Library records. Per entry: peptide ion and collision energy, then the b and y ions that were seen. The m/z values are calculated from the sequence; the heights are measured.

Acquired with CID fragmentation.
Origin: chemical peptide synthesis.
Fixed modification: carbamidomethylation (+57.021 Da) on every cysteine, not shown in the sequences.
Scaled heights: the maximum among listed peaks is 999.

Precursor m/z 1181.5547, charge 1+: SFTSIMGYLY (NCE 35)
536.271,64 <b5>
646.291,298 <y5>
667.312,106 <b6>
724.333,85 <b7>
759.375,42 <y6>
846.407,85 <y7>
887.397,701 <b8>
947.454,85 <y8>
1000.481,999 <b9>

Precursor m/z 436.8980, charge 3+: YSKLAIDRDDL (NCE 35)
132.102,40 <y1>
247.129,40 <y2>
251.103,80 <b2>
259.632,20 <y4++>
282.163,70 <b5++>
317.146,50 <y5++>
338.705,170 <b6++>
362.156,50 <y3>
373.688,370 <y6++>
379.198,80 <b3>
396.219,90 <b7++>
409.206,350 <y7++>
465.748,50 <y8++>
474.269,80 <b8++>
492.282,50 <b4>
518.257,130 <y4>
529.796,350 <y9++>
531.783,90 <b9++>
563.319,430 <b5>
573.312,999 <y10++>
589.296,899 <b10++>
633.284,959 <y5>
676.403,30 <b6>
746.368,120 <y6>
817.405,20 <y7>
930.489,30 <y8>

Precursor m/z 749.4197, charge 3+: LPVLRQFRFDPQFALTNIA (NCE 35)
636.864,151 <b10++>
822.954,94 <b13++>
858.473,245 <b14++>
915.015,340 <b15++>
965.539,170 <b16++>
974.531,19 <y9>
1022.560,999 <b17++>

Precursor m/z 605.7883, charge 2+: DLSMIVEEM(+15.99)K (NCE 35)
229.118,130 <b2>
294.148,60 <y2>
316.150,160 <b3>
326.155,20 <y5++>
423.191,190 <y3>
447.191,170 <b4>
448.217,60 <y7++>
491.733,310 <y8++>
548.275,140 <y9++>
552.233,699 <y4>
560.275,559 <b5>
651.302,999 <y5>
659.343,400 <b6>
764.386,649 <y6>
788.386,200 <b7>
895.426,310 <y7>
917.428,50 <b8>
982.458,629 <y8>
1064.464,120 <b9>

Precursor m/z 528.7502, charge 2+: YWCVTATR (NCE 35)
276.167,30 <y2>
347.204,70 <y3>
350.150,390 <b2>
354.179,20 <y6++>
447.219,70 <y7++>
448.251,220 <y4>
510.181,220 <b3>
547.320,270 <y5>
609.249,60 <b4>
707.350,999 <y6>
710.297,30 <b5>
781.334,10 <b6>
893.430,20 <y7>

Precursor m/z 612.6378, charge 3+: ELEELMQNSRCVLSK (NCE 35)
234.145,60 <y2>
243.134,40 <b2>
347.229,50 <y3>
372.177,50 <b3>
381.718,30 <y6++>
425.234,100 <y7++>
446.297,30 <y4>
482.256,529 <y8++>
501.219,20 <b4>
546.285,789 <y9++>
606.328,70 <y5>
668.347,999 <y11++>
732.869,819 <y12++>
745.344,20 <b6>
797.390,440 <y13++>
801.884,10 <b13++>
849.461,10 <y7>
853.932,70 <y14++>
963.504,40 <y8>